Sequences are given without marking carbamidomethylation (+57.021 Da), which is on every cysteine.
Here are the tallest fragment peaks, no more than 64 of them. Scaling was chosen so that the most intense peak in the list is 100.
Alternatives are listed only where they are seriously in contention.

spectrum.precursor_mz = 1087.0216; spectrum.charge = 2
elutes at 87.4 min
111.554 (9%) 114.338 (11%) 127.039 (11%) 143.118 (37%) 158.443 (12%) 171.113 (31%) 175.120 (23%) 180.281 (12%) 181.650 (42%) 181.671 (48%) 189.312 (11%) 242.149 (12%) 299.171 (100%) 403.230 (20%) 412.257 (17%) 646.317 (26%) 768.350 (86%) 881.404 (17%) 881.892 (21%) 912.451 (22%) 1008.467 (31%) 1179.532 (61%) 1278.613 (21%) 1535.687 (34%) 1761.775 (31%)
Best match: GLQLPEPCVGNAYQGADVER - 99%
Molecular formula: C92H145N27O32S; Monoisotopic mass: 2172.0270 Da; Bonds covered: 10 of 19; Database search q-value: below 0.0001; Protein's organism: Mycobacterium tuberculosis; Precursor neutral mass: 2172.029 Da; Order not fixed by the main ion series: G1-L2, P5-E6, P7-C8, G10-N11, A12-Q14, G15-D17, V18-E19
Peaks accounted for: 299.17 b3, 768.35 y14^2, 1179.53 y11, 143.12 a2, 1535.69 y14, 171.11 b2, 1761.78 y16, 1008.47 y9, 646.32 y6, 175.12 y1, 1278.61 y12, 403.23 y3, 881.40 y16^2, 412.26 b4, 242.15 LQ internal

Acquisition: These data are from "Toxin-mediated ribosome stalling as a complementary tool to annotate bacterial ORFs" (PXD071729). Species: Mycobacterium tuberculosis H37Rv. The peptides come from proteins digested with trypsin. Run on Orbitrap Eclipse.